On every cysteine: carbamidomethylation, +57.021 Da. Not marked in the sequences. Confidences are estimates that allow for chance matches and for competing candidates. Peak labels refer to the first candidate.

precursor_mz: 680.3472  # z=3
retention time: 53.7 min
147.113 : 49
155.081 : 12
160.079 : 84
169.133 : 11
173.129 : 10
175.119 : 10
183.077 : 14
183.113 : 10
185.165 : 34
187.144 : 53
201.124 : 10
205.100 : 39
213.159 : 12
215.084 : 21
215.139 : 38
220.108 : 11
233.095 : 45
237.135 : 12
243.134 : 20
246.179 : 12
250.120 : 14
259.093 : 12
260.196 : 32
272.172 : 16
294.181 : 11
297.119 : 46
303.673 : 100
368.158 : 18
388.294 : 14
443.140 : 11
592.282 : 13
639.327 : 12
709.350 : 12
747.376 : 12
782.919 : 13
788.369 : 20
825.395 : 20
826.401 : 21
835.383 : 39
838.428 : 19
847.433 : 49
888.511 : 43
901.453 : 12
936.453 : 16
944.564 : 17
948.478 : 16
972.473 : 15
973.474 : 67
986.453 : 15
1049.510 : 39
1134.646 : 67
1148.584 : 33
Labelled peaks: y_1 = 147.11, a_2 = 205.10, b_2-H2O = 215.08, b_2 = 233.10, y_2 = 260.20, y_3 = 388.29, y_13^2+ = 782.92, y_14-H2O^2+ = 838.43, y_14^2+ = 847.43, y_7 = 888.51, y_9 = 1134.65
Proposed sequence: MTIEEDSVFVEKQDKLK
Certainty: almost certain
Modified residues: none; Elemental formula: C89H147N21O31S; Theoretical neutral mass: 2038.0293 Da; Error: -4.6 ppm; Intensity explained: 29%; Bond coverage: 8 of 16; Protein match: UDP-N-acetylglucosamine 1-carboxyvinyltransferase 2 (murA2, Q8DT24); Measured neutral mass: 2038.020 Da; Stretches of unproven order: M1-T2, E5-V8, F9-V10, E11-D14

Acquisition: Species of origin: Streptococcus mutans serotype C. Recorded for this sample: material: cytoplasmic membrane; medium: Terleckyj defined medium; genotype: wild type. Protein cleavage by trypsin. For these measurements the instrument was Q Exactive HF.